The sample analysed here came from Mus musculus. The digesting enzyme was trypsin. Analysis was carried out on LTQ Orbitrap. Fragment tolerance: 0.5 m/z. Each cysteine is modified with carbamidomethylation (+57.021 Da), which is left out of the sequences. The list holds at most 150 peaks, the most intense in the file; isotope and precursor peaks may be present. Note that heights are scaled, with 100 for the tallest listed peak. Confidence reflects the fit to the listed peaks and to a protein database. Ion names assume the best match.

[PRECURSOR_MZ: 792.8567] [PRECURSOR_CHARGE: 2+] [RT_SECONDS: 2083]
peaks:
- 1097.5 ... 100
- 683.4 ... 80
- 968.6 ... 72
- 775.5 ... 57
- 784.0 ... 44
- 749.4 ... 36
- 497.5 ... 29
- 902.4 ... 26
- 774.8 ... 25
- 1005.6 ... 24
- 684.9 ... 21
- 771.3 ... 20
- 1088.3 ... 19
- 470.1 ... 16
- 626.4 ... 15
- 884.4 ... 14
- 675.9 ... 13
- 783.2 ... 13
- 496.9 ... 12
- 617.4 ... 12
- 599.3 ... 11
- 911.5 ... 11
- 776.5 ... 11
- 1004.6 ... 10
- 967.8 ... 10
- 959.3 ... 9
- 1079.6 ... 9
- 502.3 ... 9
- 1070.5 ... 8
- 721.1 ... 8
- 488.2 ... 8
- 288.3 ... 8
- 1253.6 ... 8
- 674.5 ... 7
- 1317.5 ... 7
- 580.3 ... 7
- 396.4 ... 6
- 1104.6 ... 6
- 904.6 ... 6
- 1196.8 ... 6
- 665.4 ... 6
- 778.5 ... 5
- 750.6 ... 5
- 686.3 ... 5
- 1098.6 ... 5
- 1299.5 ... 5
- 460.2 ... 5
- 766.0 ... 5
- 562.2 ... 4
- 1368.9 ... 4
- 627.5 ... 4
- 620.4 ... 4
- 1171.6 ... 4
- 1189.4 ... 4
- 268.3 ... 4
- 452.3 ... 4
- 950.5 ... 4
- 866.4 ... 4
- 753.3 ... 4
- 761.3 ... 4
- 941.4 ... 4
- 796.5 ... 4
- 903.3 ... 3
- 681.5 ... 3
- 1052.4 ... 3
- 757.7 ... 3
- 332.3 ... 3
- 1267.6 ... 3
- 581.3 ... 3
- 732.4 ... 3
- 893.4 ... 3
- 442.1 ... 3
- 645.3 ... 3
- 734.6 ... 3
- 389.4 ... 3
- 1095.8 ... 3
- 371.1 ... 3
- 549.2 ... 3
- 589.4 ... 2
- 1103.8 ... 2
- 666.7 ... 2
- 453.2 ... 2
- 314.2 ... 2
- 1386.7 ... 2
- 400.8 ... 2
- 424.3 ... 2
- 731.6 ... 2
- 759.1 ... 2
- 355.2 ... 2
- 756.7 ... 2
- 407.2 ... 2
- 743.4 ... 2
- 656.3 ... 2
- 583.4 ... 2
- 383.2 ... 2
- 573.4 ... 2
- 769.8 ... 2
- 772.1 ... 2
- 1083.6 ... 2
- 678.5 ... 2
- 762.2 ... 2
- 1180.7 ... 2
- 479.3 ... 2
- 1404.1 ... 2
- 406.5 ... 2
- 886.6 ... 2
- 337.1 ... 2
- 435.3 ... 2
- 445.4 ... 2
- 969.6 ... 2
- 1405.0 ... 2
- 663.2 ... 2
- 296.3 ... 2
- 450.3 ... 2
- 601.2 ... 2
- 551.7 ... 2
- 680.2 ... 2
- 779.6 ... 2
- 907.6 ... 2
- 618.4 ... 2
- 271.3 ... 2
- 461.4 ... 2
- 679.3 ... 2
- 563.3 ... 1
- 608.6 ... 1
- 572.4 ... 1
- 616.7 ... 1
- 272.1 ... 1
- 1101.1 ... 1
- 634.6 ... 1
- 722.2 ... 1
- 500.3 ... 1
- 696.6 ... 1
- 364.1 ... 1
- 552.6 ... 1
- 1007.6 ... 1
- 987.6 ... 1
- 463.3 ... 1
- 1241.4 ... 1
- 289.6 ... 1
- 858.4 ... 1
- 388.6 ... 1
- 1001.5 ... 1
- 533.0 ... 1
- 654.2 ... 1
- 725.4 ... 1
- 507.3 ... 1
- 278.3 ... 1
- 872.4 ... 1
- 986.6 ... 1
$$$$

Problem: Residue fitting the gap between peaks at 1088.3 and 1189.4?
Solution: Measured gap 101.1 versus residue mass 101.0: a match to threonine (T).

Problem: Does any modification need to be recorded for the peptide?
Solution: Yes, it bears a heavy SILAC label on R15.

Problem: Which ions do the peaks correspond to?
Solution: 268.3 y2+, 314.2 b3-H2O+, 332.3 b3+, 371.1 b4-H2O+, 396.4 y3+, 460.2 a5+, 470.1 b5-H2O+, 488.2 b5+, 497.5 y4+, 589.4 a6+, 599.3 b6-H2O+, 617.4 b6+, 618.4 b6+ M+1, 626.4 y5+, 656.3 b7-H2O+, 665.4 y6-H2O+, 675.9 y13-H2O++, 683.4 y6+, 684.9 y13++, 749.4 y14++, 771.3 b8-H2O+, 772.1 b8-H2O+ M+1, 778.5 y7-H2O+, 779.6 y7-H2O+ M+1, 784.0 precursor-H2O++, 796.5 y7+, 884.4 b9-H2O+, 893.4 y8-H2O+, 902.4 b9+, 903.3 b9+ M+1, 911.5 y8+, 941.4 b10-H2O+, 950.5 y9-H2O+, 959.3 b10+, 968.6 y9+, 969.6 y9+ M+1, 1070.5 b11-H2O+, 1079.6 y10-H2O+, 1088.3 b11+, 1097.5 y10+, 1098.6 y10+ M+1, 1171.6 b12-H2O+, 1189.4 b12+, 1196.8 y11+, 1253.6 y12+, 1299.5 b13-H2O+, 1317.5 b13+, 1386.7 b14-H2O+

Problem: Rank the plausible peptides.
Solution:
* SEDGVEGDLGETQSR[+6.0201] 99%

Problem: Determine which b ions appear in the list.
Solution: b3, b5, b6, b9, b10, b11, b12 and b13.